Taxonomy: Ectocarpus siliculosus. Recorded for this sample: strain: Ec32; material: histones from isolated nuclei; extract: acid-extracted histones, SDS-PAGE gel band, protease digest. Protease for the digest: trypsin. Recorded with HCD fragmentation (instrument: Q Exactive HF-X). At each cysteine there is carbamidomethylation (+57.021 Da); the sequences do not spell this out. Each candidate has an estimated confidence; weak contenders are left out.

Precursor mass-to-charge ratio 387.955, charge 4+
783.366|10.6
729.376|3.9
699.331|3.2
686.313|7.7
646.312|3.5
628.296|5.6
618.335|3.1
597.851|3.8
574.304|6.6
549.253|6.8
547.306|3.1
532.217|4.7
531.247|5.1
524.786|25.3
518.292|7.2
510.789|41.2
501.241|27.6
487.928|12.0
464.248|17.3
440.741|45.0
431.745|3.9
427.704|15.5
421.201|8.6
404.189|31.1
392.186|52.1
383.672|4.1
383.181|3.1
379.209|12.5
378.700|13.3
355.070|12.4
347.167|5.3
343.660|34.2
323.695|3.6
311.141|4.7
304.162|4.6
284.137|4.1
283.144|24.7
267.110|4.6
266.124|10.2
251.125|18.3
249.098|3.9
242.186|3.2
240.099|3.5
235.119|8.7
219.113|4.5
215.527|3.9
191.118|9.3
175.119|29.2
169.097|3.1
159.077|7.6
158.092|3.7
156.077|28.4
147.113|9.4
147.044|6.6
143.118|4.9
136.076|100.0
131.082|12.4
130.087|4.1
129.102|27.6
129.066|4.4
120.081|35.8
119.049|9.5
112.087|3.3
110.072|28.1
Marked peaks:
mz,ion
175.12,y1
347.17,y3
404.19,y4
501.24,y5
251.13,y5²⁺
574.30,y12²⁺
464.25,y14³⁺
487.93,y15³⁺
159.08,b2
440.74,b9²⁺
524.79,b11²⁺
158.09,y1-NH3
131.08,a2
112.09,immonium R-NH3
Shortlist:
* SASRPARPGPAPGGDR: near certain
Molecular formula: C63H105N25O21
Calculated monoisotopic mass: 1547.7917 Da
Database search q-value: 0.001
Organism: Ectocarpus siliculosus
Neutral mass: 1547.791 Da
Residues whose order the peaks leave open: S3-R4, P5-G9, P10-A11, G14-D15